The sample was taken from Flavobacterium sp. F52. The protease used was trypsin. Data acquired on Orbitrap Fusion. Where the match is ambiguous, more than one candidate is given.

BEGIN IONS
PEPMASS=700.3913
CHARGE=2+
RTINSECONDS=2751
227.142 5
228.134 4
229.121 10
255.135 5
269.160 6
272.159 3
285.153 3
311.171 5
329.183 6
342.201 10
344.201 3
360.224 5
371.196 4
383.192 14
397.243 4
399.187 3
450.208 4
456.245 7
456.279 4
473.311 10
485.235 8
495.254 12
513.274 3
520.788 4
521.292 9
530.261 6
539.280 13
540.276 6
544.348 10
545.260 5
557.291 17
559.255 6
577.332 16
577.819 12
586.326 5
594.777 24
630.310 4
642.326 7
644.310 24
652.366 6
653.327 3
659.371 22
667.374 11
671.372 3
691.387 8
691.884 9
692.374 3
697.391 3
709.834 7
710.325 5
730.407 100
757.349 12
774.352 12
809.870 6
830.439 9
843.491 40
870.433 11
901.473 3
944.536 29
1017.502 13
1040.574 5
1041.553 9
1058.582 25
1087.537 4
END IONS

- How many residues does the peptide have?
  13 residues in total.

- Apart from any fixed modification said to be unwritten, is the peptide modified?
  The answer is no.

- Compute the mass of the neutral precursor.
  By the relation M = (m/z − 1.00728) × 2, M is 1398.768 Da.

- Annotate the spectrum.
  y3 = 360.224, y4 = 473.311, y5 = 544.348, y6 = 659.371, y7 = 730.407, y8 = 843.491, y9 = 944.536, y10 = 1058.582, b2 = 229.121, b3 = 342.201, b4 = 456.245, b5 = 557.291, b10 = 1040.574, y4-NH3 = 456.279, y10-NH3 = 1041.553, y10-H2O++ = 520.788, y11-H2O++ = 577.332, y11-NH3++ = 577.819, b5-H2O = 539.280, b6-H2O = 652.366, precursor-H2O++ = 691.387, precursor-NH3++ = 691.884, internal LN = 228.134, internal LNT-H2O = 311.171, internal LNT = 329.183

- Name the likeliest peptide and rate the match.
  DILNTIADALNVK
Estimated confidence: 99%

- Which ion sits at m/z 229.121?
  The peak at m/z 229.121 is b2: the first 2 residues (DI), charge 1+.

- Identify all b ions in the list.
  b2, b3, b4, b5 and b10.

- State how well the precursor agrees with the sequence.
  The calculated value is m/z 700.3932, and the resulting error is -2.7 ppm.

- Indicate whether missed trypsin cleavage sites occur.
  Missed cleavages: none.